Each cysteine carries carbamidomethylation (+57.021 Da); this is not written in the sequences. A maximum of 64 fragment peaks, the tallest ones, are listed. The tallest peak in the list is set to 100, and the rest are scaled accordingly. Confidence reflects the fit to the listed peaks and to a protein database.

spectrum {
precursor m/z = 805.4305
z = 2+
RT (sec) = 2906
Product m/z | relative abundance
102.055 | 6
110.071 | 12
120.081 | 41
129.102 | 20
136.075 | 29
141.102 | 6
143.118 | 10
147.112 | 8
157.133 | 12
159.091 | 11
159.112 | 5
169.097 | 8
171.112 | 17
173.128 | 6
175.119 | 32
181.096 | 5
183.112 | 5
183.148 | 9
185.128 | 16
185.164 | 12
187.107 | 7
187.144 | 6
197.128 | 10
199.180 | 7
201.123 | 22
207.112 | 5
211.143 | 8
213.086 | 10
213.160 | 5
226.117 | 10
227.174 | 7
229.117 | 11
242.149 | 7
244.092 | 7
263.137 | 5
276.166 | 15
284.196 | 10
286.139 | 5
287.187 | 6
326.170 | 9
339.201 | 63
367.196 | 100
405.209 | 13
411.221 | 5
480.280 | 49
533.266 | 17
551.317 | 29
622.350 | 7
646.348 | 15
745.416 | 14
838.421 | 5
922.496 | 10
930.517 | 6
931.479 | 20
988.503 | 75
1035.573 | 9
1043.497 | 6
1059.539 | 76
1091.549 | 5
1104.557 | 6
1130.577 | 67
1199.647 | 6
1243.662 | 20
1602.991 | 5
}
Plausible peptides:
#1 (-17.03)-QAAILAAGGEVLQETR [almost certain, 99%]
Chemical formula: C69H116N20O24
Mass error: -0.4 ppm
Bond coverage: 11 of 15
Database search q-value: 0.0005
Measured neutral mass: 1608.846 Da
Stretches of unproven order: Q1-I4, G9-E10
Labelled peaks: 102.06 is imm E; 157.13 is internal AI-28; 175.12 is y(1); 185.13 is internal AI; 185.16 is internal VL-28; 199.18 is internal IL-28; 201.12 is internal EV-28; 213.16 is internal VL; 226.12 is a(3); 227.17 is internal IL; 229.12 is internal EV; 242.15 is internal LQ; 244.09 is internal GGE; 276.17 is y(2); 286.14 is internal GEV; 339.20 is a(4); 367.20 is b(4); 405.21 is y(3); 480.28 is b(5); 533.27 is y(4); 551.32 is b(6); 622.35 is b(7); 646.35 is y(5); 745.42 is y(6); 931.48 is y(8); 988.50 is y(9); 1059.54 is y(10); 1130.58 is y(11); 1243.66 is y(12)

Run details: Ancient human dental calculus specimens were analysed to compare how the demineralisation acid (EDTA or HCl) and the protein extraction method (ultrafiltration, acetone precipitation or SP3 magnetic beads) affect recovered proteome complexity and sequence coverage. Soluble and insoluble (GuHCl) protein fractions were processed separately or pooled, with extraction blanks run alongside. Recorded for this sample: organism: Homo sapiens; material: ancient dental calculus; protein fraction: insoluble (GuHCl). The proteins had been digested by trypsin.